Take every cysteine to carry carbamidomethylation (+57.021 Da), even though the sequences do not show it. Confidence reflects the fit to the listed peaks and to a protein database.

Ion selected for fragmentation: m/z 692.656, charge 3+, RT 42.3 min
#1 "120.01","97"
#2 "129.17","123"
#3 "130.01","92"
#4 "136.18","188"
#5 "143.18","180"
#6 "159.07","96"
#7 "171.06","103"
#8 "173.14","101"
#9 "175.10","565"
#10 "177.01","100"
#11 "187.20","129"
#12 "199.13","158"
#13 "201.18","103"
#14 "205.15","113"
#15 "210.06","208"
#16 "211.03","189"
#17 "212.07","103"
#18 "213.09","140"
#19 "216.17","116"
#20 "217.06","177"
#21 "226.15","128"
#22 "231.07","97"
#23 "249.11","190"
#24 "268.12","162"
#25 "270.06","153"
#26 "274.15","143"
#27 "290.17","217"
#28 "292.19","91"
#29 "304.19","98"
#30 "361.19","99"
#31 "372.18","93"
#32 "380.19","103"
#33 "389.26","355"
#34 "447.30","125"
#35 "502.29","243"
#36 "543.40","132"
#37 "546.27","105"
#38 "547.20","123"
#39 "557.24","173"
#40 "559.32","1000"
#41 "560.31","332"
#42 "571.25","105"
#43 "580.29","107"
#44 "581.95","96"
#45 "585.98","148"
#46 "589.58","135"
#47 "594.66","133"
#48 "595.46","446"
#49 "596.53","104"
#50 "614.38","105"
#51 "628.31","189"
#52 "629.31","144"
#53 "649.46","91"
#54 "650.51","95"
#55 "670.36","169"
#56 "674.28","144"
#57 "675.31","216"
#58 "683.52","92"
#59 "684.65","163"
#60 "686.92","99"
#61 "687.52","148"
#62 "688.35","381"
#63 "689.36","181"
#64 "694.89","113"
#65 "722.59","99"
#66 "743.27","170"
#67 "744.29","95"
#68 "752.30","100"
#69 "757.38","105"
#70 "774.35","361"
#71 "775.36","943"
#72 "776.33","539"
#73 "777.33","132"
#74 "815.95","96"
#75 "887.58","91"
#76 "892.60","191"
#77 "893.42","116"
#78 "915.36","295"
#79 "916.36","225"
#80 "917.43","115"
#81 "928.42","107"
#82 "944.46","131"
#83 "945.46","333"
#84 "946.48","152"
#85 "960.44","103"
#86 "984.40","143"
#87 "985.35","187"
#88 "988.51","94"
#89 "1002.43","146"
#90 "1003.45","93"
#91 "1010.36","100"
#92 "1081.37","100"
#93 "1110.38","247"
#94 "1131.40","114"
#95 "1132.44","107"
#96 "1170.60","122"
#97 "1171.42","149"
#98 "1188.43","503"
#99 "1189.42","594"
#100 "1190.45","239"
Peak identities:
mz,ion
175.10,y1
290.17,y2
372.18,y3-NH3 or b7 2+
389.26,y3
502.29,y4
559.32,y5
560.31,y5 isotope
594.66,b12 2+
670.36,y6-H2O
688.35,y6
689.36,y6 isotope
694.89,b14 2+
743.27,b7
744.29,b7 isotope
757.38,y7-H2O
775.36,y7
776.33,y7 isotope
915.36,b9
928.42,y9-NH3
945.46,y9
946.48,y9 isotope
984.40,b10-H2O
1002.43,b10
1003.45,b10 isotope
1131.40,b11
1188.43,b12
Proposed sequence: YPGPQAEGDSEGLSQ(deam)GLVDR (confidence 0.90)
Modifications: deamidation on Q15 | Theoretical neutral mass: 2074.9443 Da | Explained intensity: 41% | Backbone bonds with an ion: 12 of 19 | Protein match: Chromogranin-A (CHGA, P10645) | Protein positions: 194-213 | Taxon: Homo sapiens | Residues whose order the peaks leave open: Y1-E7, G8-D9

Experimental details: The sample is from Homo sapiens. Sample conditions: material: cerebrospinal fluid. Digestion enzyme: trypsin. Recorded with HCD fragmentation (instrument: Orbitrap Fusion Lumos). MS2 resolution: low (0.5 m/z tolerance).